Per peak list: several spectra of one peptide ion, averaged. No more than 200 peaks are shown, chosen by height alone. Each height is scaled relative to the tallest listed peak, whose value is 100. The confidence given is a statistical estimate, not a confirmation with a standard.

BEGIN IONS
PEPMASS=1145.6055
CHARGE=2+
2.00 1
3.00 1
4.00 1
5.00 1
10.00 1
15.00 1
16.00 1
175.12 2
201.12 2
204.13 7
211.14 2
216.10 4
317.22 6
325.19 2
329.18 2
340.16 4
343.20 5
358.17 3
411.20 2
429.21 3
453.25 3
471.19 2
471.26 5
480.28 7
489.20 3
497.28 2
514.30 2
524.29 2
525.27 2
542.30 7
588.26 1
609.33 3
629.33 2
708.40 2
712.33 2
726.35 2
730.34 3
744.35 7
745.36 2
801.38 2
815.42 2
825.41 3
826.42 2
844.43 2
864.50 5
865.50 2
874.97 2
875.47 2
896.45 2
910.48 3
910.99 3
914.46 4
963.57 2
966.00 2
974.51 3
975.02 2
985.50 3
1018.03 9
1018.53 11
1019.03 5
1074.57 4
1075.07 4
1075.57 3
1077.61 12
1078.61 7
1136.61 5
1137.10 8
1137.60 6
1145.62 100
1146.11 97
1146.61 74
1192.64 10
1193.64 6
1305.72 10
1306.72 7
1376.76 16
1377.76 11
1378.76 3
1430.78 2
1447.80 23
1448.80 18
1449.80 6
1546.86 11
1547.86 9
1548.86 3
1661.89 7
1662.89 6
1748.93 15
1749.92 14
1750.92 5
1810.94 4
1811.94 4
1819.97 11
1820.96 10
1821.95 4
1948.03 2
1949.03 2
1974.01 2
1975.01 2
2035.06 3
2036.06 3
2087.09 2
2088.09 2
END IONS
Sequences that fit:
1. AAISQASDVAALDNVRVEYLGK - 99%
Calculated monoisotopic mass: 2289.1965 Da | Bond coverage: 19 of 21 | Protein match: Phenylalanine--tRNA ligase alpha subunit (pheS, P08312) | Residues: 13-34 | Residues whose order the peaks leave open: G21-K22
Fragment matches:
m/z 201.12: int. IS
m/z 204.13: y2
m/z 216.10: int. SQ
m/z 317.22: y3
m/z 325.19: b4-H2O
m/z 329.18: int. ISQ
m/z 343.20: b4
m/z 453.25: b5-H2O
m/z 471.26: b5
m/z 480.28: y4
m/z 514.30: a6
m/z 524.29: b6-H2O
m/z 525.27: b6-NH3
m/z 542.30: b6
m/z 609.33: y5
m/z 629.33: b7
m/z 708.40: y6
m/z 726.35: b8-H2O
m/z 744.35: b8
m/z 745.36: b8 isotope
m/z 825.41: b9-H2O
m/z 826.42: b9-H2O isotope
m/z 864.50: y7
m/z 865.50: y7 isotope
m/z 874.97: y16(2+)
m/z 875.47: y16(2+) isotope
m/z 896.45: b10-H2O
m/z 910.48: y17(2+)
m/z 910.99: y17(2+) isotope
m/z 914.46: b10
m/z 963.57: y8
m/z 966.00: y18-NH3(2+)
m/z 974.51: y18(2+)
m/z 975.02: y18(2+) isotope
m/z 985.50: b11
m/z 1018.03: y19(2+)
m/z 1018.53: y19(2+) isotope
m/z 1019.03: y19(2+) 2nd isotope
m/z 1074.57: y20(2+)
m/z 1075.07: y20(2+) isotope
m/z 1075.57: y20(2+) 2nd isotope
m/z 1077.61: y9
m/z 1078.61: y9 isotope
m/z 1136.61: prec-H2O(2+)
m/z 1137.10: prec-NH3(2+)
m/z 1137.60: prec-NH3(2+) isotope
m/z 1145.62: prec(2+)
m/z 1146.11: prec(2+) isotope
m/z 1146.61: prec(2+) 2nd isotope
m/z 1192.64: y10
m/z 1193.64: y10 isotope
m/z 1305.72: y11
m/z 1306.72: y11 isotope
m/z 1376.76: y12
m/z 1377.76: y12 isotope
m/z 1378.76: y12 2nd isotope
m/z 1430.78: y13-NH3
m/z 1447.80: y13
m/z 1448.80: y13 isotope
m/z 1449.80: y13 2nd isotope
m/z 1546.86: y14
m/z 1547.86: y14 isotope
m/z 1548.86: y14 2nd isotope
m/z 1661.89: y15
m/z 1662.89: y15 isotope
m/z 1748.93: y16
m/z 1749.92: y16 isotope
m/z 1750.92: y16 2nd isotope
m/z 1810.94: b18
m/z 1811.94: b18 isotope
m/z 1819.97: y17
m/z 1820.96: y17 isotope
m/z 1821.95: y17 2nd isotope
m/z 1948.03: y18
m/z 1949.03: y18 isotope
m/z 1974.01: b19
m/z 1975.01: b19 isotope
m/z 2035.06: y19
m/z 2036.06: y19 isotope
m/z 2087.09: b20
m/z 2088.09: b20 isotope

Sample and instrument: The sample comes from Escherichia coli. Acquired with HCD fragmentation.